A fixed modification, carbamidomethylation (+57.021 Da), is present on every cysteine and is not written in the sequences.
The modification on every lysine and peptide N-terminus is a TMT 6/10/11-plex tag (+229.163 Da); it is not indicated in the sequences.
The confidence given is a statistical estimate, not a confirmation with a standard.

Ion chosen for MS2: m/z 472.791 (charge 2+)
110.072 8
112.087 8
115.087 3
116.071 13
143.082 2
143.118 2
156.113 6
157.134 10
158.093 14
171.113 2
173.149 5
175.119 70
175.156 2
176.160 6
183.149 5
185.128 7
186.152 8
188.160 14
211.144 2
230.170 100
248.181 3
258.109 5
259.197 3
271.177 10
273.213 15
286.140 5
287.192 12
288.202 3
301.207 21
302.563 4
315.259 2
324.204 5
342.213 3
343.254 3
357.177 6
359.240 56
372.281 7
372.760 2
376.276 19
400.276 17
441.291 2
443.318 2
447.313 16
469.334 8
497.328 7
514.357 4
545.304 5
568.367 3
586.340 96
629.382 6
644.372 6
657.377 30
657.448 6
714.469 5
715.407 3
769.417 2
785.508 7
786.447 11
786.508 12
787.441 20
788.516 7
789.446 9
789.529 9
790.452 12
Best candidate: AVADAIR
Reliability: highly likely, 95%
Elemental formula: C38[13C]4H74N11[15N]O12
Explained intensity: 65%
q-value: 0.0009
Species: Mus musculus
Order not fixed by the main ion series: A3-D4
Interpreted peaks: immonium R-NH3 at 112.087, int. VA-CO at 143.118, int. AI-CO at 157.134, y1-NH3 at 158.093, int. VA at 171.113, y1 at 175.119, int. AI at 185.128, intact tag at 230.170, int. ADA at 258.109, y2-NH3 at 271.177, a1 at 273.213, int. VAD at 286.140, y2 at 288.202, b1 at 301.207, y3-NH3 at 342.213, int. VADA at 357.177, y3 at 359.240, a2 at 372.281, b2 at 400.276, a3 at 443.318, y5 at 545.304, b4 at 586.340, a5 at 629.382, y6 at 644.372, b5 at 657.377

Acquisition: Species sampled: Mus musculus. Enzyme: trypsin. Which instrument? Q Exactive HF.